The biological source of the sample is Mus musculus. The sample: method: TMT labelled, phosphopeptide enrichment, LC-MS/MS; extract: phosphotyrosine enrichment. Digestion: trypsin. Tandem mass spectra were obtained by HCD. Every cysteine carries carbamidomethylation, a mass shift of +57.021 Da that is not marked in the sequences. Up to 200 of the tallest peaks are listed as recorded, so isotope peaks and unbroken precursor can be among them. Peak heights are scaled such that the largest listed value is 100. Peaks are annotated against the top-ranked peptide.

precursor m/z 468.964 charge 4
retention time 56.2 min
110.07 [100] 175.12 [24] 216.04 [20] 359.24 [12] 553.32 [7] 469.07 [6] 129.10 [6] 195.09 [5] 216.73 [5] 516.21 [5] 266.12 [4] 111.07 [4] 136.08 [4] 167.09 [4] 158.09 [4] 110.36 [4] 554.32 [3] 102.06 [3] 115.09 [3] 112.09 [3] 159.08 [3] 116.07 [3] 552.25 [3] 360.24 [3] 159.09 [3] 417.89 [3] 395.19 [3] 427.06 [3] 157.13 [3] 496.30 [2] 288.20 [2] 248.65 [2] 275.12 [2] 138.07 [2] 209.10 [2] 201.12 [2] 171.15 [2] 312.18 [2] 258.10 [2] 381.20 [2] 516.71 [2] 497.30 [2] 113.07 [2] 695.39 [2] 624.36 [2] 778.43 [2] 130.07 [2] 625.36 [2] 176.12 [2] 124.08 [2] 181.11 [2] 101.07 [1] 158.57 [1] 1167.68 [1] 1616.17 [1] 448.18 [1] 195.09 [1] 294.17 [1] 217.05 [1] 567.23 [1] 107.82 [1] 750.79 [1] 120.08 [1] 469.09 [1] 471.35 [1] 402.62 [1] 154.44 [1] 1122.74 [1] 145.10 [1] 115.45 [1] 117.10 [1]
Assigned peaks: imm(E) 102.06, imm(H) 110.07, imm(H) 13C 111.07, imm(R-NH3) 112.09, imm(Y) 136.08, b2++ 138.07, y1-NH3 158.09, int GH-CO 167.09, y1 175.12, y1 13C 176.12, int HA-CO 181.11, int GH 195.09, int HA 209.10, imm(Y(ph)) 216.04, imm(Y(ph)) 13C 217.05, y4++ 248.65, int AGH 266.12, b2 275.12, y2 288.20, int HR 294.17, y3 359.24, y3 13C 360.24, y4 496.30, b7++ 516.21, b7++ 13C 516.71, int HREE 552.25, y5 553.32, y5 13C 554.32, y6 624.36, y7 695.39, y8-CH4SO 778.43
Candidate: HHREEVY(+79.97)M(+15.99)AAGHALR - high, 99%
Mods: phosphorylation on Y7 and oxidation on M8
Chemical formula: C76H118N27O25PS
Calculated mass: 1871.8251 Da
Bonds covered: 9 of 14
Protein match: Protein phosphatase 1 regulatory subunit 29 (Elfn2, Q68FM6)
Taxon: Mus musculus